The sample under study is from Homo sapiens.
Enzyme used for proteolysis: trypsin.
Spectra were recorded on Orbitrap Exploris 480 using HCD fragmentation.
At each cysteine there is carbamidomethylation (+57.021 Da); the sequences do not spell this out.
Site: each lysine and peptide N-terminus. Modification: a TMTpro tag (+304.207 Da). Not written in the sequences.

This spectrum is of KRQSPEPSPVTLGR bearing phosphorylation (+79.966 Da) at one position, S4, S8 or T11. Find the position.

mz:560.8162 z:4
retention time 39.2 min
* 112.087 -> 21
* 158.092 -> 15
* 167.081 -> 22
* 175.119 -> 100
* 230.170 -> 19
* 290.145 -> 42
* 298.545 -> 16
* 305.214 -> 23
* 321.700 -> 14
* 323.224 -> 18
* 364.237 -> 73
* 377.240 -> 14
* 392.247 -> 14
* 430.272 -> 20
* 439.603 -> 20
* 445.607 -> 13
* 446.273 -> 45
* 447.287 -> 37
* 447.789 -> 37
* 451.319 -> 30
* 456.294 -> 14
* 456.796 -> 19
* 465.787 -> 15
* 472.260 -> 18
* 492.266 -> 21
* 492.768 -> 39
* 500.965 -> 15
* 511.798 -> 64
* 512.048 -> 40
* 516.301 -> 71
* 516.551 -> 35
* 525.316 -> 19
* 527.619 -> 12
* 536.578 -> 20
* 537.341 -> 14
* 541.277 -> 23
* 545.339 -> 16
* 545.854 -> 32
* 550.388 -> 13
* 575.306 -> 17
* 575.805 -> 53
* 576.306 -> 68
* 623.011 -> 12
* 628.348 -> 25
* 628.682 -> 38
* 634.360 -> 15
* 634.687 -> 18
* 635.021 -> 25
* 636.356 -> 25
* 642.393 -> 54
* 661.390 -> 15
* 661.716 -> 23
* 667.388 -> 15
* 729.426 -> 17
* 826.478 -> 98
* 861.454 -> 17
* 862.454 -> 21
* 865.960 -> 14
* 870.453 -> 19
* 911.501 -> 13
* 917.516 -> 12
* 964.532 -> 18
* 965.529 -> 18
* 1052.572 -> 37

Modification at S4 explains b6+++ at 472.260, y8 at 826.478 and y10 at 1052.572; modification at S8 does not. Compatible with y4 at 446.273, y6 at 642.393 and y8 at 826.478: S4. Not compatible: T11. The modification is on S4: KRQS[Phospho]PEPSPVTLGR.

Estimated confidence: near certain
Assigned peaks:
- 175.119: y1
- 446.273: y4
- 545.339: y5
- 642.393: y6
- 321.700: y6++
- 729.426: y7
- 826.478: y8
- 1052.572: y10
- 298.545: b2+++
- 472.260: b6+++
- 158.092: y1-NH3
- 545.854: b4-H3PO4++
- 634.360: b5-H2O++
- 112.087: immonium R-NH3
- 305.214: tag ion